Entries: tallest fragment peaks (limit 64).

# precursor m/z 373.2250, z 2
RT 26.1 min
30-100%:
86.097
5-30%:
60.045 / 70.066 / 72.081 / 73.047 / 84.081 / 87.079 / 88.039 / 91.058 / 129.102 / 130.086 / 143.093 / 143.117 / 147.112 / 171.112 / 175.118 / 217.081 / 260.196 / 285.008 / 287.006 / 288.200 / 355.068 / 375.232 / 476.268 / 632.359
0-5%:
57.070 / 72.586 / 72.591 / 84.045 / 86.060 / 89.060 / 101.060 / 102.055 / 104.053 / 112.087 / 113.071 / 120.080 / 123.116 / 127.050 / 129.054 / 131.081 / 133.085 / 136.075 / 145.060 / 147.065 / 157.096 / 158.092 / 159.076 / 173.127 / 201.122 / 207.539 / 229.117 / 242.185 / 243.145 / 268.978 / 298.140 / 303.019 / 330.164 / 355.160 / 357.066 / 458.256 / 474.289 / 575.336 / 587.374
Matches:
  LGVSELK: 0.99
Formula: C33H60N8O11
Precursor error: -3.6 ppm
Intensity explained: 53%
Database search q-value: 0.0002
From protein: 2-aminoethylphosphonate--pyruvate transaminase (phnW, A0A0K2G858)
Measured neutral mass: 744.435 Da
Residues the ladder does not order: S4-E5
Fragment assignments: {"60.045": "imm S", "72.081": "imm V", "84.045": "imm E-H2O", "84.081": "imm K-NH3", "86.097": "imm L/I", "102.055": "imm E", "129.102": "y1-H2O", "130.086": "y1-NH3", "143.117": "a2", "147.112": "y1", "157.096": "internal-GV", "171.112": "b2", "217.081": "internal-SE", "242.185": "a3", "260.196": "y2", "330.164": "internal-SEL", "458.256": "y4-H2O", "476.268": "y4", "575.336": "y5", "632.359": "y6"}

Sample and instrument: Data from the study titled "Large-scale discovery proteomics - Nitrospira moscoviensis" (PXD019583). The origin of the sample is Nitrospira moscoviensis. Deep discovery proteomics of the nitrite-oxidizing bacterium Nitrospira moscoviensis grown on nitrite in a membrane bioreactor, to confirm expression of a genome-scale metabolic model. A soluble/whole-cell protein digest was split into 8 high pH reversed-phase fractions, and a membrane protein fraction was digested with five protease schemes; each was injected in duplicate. Recorded for this sample: run type: fraction series; strain: M-1; genome: NZ_CP011801.1; material: cells; medium: NOB mineral salts medium with nitrite; setting: membrane bioreactor, steady state; extract: soluble protein fraction, high pH reversed-phase fractionated; fraction: high pH fraction 2. The proteins were cleaved with trypsin. The data come from Q Exactive.